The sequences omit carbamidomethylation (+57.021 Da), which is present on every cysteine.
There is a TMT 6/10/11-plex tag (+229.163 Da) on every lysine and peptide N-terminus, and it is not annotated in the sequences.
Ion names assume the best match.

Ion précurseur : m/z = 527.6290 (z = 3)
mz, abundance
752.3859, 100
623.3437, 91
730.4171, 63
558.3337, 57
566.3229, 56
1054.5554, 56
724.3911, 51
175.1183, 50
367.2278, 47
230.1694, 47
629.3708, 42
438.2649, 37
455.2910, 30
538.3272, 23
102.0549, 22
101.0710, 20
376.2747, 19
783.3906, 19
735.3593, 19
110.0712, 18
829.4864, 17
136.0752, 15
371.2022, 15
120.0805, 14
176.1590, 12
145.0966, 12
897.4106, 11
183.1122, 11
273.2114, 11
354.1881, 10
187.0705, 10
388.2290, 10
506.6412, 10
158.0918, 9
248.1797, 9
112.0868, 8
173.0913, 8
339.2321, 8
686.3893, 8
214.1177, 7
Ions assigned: 101.07 [Imm-Q], 102.05 [Imm-E], 110.07 [Imm-H], 112.09 [Imm-R-NH3], 145.10 [int TA-CO], 158.09 [y1-NH3], 173.09 [int TA], 175.12 [y1], 187.07 [int GE], 214.12 [int NV], 230.17 [tag ion], 339.23 [a1], 367.23 [b1], 371.20 [y3-NH3], 388.23 [y3], 438.26 [b2], 538.33 [a3], 558.33 [y5], 566.32 [b3], 623.34 [b4], 629.37 [y6], 724.39 [a5], 730.42 [y7], 735.36 [b5-NH3], 752.39 [b5], 829.49 [y8]
Peptide candidates:
#1 HAQGEVTAGINVR	confident, 99%
Elemental formula: C64[13C]4H114N21[15N]O21
Monoisotopic mass: 1579.8633 Da
Precursor error: +1.2 ppm
Bonds covered: 10 of 12
Species: Nematostella vectensis
Measured neutral mass: 1579.865 Da
Residues the ladder does not order: G9-I10, N11-V12

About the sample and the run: The sample under study is from Nematostella vectensis. Sample conditions: material: decellularized mesoglea (extracellular matrix). Proteolysis: trypsin. The experiment used Q Exactive as its mass spectrometer.